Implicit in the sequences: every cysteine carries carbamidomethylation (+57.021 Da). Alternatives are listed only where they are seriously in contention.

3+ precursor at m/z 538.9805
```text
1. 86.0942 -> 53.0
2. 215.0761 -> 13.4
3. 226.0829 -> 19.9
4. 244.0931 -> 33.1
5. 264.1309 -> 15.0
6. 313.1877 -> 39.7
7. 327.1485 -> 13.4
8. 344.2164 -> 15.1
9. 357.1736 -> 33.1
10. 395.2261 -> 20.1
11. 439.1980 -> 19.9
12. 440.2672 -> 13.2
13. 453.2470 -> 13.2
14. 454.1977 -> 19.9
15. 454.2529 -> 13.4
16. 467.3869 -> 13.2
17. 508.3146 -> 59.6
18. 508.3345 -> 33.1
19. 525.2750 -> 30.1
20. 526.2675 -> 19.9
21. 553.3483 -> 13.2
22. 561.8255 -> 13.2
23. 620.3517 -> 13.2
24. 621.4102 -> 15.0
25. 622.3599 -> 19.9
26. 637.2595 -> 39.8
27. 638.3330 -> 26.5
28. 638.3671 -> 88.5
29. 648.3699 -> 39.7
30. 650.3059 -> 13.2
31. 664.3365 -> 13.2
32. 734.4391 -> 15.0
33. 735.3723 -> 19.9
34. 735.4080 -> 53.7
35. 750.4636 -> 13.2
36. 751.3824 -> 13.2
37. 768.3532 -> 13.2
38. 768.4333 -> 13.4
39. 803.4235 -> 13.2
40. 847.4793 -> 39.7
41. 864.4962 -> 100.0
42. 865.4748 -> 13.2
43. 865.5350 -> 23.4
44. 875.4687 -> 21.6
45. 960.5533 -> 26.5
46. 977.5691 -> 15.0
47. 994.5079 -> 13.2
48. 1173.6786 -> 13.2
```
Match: QAIPDIINEILTFK
Probability: 99%
Theoretical neutral mass: 1613.9029 Da | Share of listed intensity explained: 40% | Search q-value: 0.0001 | Species: Homo sapiens | Neutral mass: 1613.920 Da | Residues the ladder does not order: Q1-I3, P4-D5, T12-K14
Peak labels:
86.0942,Imm-L/I
313.1877,b3
395.2261,y3
508.3146,y4
525.2750,b5
620.3517,b6-18
735.4080,y13-17(2+)
847.4793,b8-18
864.4962,y7
865.4748,b8
960.5533,y8-17
977.5691,y8
994.5079,b9

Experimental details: Organism(s): Homo sapiens. Proteins were cut into peptides with trypsin. Instrument = TripleTOF 5600.